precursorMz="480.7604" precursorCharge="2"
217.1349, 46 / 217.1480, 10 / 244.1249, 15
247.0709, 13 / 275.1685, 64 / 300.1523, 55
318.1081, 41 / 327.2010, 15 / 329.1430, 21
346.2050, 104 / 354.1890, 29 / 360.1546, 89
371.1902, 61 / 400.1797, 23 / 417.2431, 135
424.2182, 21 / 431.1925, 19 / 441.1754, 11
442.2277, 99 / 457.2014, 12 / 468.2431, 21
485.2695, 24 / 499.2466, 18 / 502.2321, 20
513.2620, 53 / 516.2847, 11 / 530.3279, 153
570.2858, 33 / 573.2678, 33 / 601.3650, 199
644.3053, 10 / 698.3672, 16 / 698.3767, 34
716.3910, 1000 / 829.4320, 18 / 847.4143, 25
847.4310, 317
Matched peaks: 217.1349 is a2 | 247.0709 is int MD | 275.1685 is y3 | 300.1523 is int DAL | 318.1081 is int MDA | 327.2010 is int ALAA | 346.2050 is y4 | 360.1546 is b3 | 371.1902 is int DALA | 417.2431 is y5 | 424.2182 is y9²⁺ | 431.1925 is b4 | 530.3279 is y6 | 601.3650 is y7 | 698.3767 is y8-H2O | 716.3910 is y8 | 829.4320 is y9-H2O | 847.4310 is y9
Match: LMDALAAAGK (confidence 99%)
PTMs: none; Chemical formula: C41H73N11O13S; Error: -4.9 ppm; Bond coverage: 7 of 9; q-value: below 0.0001; Species: Caulobacter vibrioides; Cleavage: one end was not made by the enzyme; Order not fixed by the main ion series: A8-K10

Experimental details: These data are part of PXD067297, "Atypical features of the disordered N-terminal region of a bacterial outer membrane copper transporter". Source organism: Caulobacter vibrioides NA1000. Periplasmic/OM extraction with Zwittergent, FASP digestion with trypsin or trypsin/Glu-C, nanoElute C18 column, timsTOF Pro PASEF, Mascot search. Digestion enzyme: trypsin. MS used: timsTOF Pro.